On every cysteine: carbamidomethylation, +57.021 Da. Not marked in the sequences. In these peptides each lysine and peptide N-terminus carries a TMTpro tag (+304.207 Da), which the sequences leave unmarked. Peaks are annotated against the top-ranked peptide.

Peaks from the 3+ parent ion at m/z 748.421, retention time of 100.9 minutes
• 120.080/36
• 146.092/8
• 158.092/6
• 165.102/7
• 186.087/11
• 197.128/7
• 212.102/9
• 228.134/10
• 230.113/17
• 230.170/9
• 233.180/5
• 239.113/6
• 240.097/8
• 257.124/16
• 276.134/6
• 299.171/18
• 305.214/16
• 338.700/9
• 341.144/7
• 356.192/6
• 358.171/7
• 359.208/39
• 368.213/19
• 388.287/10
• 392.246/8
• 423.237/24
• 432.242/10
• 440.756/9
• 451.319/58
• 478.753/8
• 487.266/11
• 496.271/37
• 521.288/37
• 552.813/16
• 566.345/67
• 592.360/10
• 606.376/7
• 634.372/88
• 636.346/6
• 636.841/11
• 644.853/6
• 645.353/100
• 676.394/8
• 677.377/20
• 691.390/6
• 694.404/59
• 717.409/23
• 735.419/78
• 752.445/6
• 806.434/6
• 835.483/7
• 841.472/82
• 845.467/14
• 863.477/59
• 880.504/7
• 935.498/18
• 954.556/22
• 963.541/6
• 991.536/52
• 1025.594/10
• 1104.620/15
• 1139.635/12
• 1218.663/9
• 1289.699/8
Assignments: 451.319 = y1+ +K | 566.345 = y2+ +D | 694.404 = y3+ +Q | 841.472 = y4+ +F | 954.556 = y5+ +L | 1025.594 = y6+ +A | 1139.635 = y7+ +N | 392.246 = b1+ +S | 521.288 = b2+ +E | 634.372 = b3+ +L | 735.419 = b4+ +T | 863.477 = b5+ +Q | 991.536 = b6+ +Q | 1104.620 = b7+ +L | 1218.663 = b8+ +N | 1289.699 = b9+ +A | 676.394 = y3-H2O+ | 677.377 = y3-NH3+ | 338.700 = y3-H2O++ | 717.409 = b4-H2O+ | 845.467 = b5-H2O+ | 606.376 = a3+ | 835.483 = a5+ | 963.541 = a6+ | 158.092 = NA-CO internal | 186.087 = NA internal | 212.102 = TQ-H2O internal | 228.134 = LN internal | 230.113 = TQ internal | 257.124 = QQ internal | 276.134 = FQ internal | 299.171 = LNA internal | 356.192 = QLN internal | 358.171 = TQQ internal | 120.080 = imm(F) | 305.214 = tag ion
Potential peptides: {"SELTQQLNALFQDK": "99%"}
Modifications: only the fixed ones
Molecular formula: C87[13C]14H165N21[15N]4O31
Theoretical neutral mass: 2242.2454 Da
Cleavages seen: 13 of 13
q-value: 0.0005
Protein match: Apolipoprotein A-IV (APOA4, P06727)

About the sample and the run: This one is from Homo sapiens. Proteolysis was carried out with trypsin. Mass spectrometer: Orbitrap Exploris 480. Fragmentation method: HCD.